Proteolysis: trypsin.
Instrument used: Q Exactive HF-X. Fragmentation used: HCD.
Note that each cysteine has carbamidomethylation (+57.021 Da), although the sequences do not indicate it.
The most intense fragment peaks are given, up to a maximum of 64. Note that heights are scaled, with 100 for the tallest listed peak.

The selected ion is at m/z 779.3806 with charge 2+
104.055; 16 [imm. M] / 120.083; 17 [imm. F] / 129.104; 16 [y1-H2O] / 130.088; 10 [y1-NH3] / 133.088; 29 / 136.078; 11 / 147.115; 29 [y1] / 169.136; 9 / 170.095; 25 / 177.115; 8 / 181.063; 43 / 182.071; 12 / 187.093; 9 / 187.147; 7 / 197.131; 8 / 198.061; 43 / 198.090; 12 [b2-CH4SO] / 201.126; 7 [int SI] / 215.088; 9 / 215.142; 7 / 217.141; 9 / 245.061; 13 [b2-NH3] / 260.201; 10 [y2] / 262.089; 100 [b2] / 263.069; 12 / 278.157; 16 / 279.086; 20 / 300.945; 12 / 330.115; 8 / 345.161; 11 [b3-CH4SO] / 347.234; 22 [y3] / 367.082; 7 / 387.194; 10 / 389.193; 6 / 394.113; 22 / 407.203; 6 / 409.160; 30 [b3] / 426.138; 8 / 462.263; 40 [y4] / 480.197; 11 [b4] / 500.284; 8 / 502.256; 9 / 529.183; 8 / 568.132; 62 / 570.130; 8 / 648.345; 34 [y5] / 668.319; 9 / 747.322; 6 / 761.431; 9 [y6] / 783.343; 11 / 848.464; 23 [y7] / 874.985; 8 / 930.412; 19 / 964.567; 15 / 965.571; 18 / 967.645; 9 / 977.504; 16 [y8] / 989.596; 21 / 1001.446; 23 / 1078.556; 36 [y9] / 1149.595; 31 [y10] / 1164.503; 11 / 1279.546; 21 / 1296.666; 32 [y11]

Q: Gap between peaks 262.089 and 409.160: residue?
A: The residue matching the gap of 147.071 is phenylalanine (F), residue mass 147.068.

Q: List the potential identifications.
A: NM[Oxidation]FATESIWN[Deamidated]SIK
Certainty: very strong
Close rivals: none in contention

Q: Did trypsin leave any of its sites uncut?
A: There are none.

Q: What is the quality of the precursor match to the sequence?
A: The error is +18.3 ppm relative to the theoretical m/z of 779.3663.